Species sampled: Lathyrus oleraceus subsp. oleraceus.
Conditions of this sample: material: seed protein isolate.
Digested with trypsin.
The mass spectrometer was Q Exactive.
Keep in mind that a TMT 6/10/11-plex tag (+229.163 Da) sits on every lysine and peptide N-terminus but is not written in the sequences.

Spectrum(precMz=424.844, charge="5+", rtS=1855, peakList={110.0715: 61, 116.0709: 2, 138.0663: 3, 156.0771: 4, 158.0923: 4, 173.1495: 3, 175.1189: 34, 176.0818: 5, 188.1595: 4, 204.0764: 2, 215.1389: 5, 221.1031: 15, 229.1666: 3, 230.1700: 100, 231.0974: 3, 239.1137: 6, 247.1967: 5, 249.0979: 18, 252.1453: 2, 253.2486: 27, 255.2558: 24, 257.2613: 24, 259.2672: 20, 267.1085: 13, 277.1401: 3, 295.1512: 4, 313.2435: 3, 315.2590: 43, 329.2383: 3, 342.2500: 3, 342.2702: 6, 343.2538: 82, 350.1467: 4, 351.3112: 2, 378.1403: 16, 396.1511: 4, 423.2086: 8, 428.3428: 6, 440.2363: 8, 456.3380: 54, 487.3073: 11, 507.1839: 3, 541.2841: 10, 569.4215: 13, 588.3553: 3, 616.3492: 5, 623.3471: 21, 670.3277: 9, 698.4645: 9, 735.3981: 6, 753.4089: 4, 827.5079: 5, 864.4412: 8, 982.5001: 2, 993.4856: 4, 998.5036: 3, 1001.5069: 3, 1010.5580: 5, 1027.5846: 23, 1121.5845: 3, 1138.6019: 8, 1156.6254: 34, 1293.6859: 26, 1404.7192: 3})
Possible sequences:
1. ILLEEHEKETQHR	99%
Molecular formula: C87[13C]8H156N24[15N]2O28
Intensity explained: 73%
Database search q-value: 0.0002
Species: Pisum sativum
Residues the ladder does not order: Q11-H12
Peak identities:
immonium H 110.0715
y1-NH3 158.0923
y1 175.1189
intact tag 230.1700
int ET 231.0974
int EH-CO 239.1137
int EH-H2O 249.0979
int EH 267.1085
y2-NH3 295.1512
a1 315.2590
b1 343.2538
int EEH-H2O 378.1403
int EEH 396.1511
y3-NH3 423.2086
a2 428.3428
y3 440.2363
b2 456.3380
int EK 487.3073
y4 541.2841
b3 569.4215
int KET 588.3553
int EKE 616.3492
y5 670.3277
b4 698.4645
int EHEK 753.4089
b5 827.5079
y6-NH3 1010.5580
y6 1027.5846
y7 1156.6254
y8 1293.6859
y9-H2O 1404.7192